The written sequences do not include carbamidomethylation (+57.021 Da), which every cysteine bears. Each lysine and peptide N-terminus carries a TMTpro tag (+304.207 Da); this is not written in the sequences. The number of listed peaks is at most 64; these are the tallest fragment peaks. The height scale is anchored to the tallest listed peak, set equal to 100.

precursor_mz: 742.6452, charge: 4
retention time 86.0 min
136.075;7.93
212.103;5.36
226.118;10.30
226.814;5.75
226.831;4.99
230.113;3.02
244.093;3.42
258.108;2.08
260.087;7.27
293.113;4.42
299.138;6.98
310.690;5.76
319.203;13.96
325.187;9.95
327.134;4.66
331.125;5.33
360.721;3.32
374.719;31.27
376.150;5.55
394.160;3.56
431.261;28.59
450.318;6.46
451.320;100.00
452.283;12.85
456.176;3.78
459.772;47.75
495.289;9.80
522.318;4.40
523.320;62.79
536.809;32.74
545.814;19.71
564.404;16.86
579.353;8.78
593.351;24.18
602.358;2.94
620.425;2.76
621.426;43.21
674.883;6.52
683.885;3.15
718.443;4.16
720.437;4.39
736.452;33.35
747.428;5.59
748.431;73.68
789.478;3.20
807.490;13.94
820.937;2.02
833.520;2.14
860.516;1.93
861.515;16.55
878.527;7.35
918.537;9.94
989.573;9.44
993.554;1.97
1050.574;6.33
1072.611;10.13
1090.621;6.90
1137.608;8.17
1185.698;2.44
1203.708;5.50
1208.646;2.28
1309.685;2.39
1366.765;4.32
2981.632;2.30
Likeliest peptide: FAPQLGATLYYETASGDAADGLK
Conf.: 99%
PTMs: only the fixed ones
Chemical formula: C122[13C]14H209N27[15N]4O42
Theoretical neutral mass: 2966.5522 Da
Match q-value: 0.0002
Source protein: Outer membrane protein beta-barrel domain-containing protein (Bd0293, Q6MR08)
Residues: 157-179
Protein's organism: Bdellovibrio bacteriovorus
Precursor neutral mass: 2966.552 Da
Annotated peaks:
136.08,Y immonium
212.10,GAT-18 internal
226.12,PQ internal
230.11,GAT internal
244.09,GDA internal
258.11,DAA internal
260.09,SGD internal
293.11,YE internal
299.14,YY-28 internal
327.13,YY internal
331.13,ASGD internal
376.15,YET-18 internal
394.16,YET internal
451.32,y(1)
452.28,b(1)
456.18,YYE internal
523.32,b(2)
564.40,y(2)
602.36,b(3)-18
621.43,y(3)
718.44,y(4)-18
720.44,a(4)
736.45,y(4)
748.43,b(4)
789.48,y(5)-18
807.49,y(5)
833.52,a(5)
860.52,y(6)-18
861.52,b(5)
878.53,y(6)
918.54,b(6)
989.57,b(7)
993.55,y(7)
1050.57,y(8)
1072.61,b(8)-18
1090.62,b(8)
1137.61,y(9)
1185.70,b(9)-18
1203.71,b(9)
1208.65,y(10)
1309.69,y(11)
1366.77,b(10)

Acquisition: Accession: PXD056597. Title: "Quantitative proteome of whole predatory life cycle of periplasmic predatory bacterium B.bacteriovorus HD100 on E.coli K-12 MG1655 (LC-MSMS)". The sample was sourced from Bdellovibrio bacteriovorus HD100. Experimental condition: strain: HD100 and K-12 MG1655; material: cell pellet; genotype: wild type; medium: Ca/HEPES buffer. enzyme=trypsin. Mass spectrometer: Orbitrap Fusion Lumos.